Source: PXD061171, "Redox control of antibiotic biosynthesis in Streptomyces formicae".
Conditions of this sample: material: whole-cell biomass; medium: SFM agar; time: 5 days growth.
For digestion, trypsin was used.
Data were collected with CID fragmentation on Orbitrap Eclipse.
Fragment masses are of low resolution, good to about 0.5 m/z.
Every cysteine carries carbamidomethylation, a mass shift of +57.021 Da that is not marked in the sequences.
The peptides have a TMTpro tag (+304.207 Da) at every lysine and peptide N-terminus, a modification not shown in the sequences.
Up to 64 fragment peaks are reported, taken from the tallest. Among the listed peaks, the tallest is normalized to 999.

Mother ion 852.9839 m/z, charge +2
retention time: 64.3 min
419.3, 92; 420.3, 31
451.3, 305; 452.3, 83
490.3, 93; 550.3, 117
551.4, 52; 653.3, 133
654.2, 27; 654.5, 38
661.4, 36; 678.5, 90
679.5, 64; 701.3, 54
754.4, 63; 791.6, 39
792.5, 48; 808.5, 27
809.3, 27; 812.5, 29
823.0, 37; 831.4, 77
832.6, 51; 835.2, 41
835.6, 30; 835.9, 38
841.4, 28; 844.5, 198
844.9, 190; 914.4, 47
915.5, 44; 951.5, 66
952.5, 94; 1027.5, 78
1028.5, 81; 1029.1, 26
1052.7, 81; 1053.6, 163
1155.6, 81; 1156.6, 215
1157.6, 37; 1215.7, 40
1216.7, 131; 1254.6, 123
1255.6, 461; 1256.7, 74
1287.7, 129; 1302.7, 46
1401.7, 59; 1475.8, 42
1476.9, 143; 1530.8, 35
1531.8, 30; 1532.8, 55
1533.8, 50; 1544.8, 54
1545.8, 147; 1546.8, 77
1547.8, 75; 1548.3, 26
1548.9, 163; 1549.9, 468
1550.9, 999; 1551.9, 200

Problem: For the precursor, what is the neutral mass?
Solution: In daltons, 1703.953, from (m/z − 1.00728) × 2.

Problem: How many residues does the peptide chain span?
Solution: Number of residues: 9.

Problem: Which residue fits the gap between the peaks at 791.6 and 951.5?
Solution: Spacing 159.9 -> cysteine (C) with carbamidomethylation, residue mass 160.0.

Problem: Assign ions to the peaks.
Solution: y1 at 451.3; y2 at 550.3; y3 at 678.5; y4 at 791.6; y5 at 951.5; y6 at 1052.7; y7 at 1215.7; b1 at 419.3; b2 at 490.3; b3 at 653.3; b4 at 754.4; b5 at 914.4; b6 at 1027.5; b7 at 1155.6; b8 at 1254.6; y3-NH3 at 661.4; parent-NH3++ at 844.9; b1 M+1 at 420.3; y1 M+1 at 452.3; y2 M+1 at 551.4; b3 M+1 at 654.2

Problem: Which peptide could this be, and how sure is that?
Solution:
1. NAYTCLQVK	high

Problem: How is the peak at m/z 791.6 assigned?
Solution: The peak at m/z 791.6 belongs to y4, i.e. the last 4 residues (LQVK), charge 1+.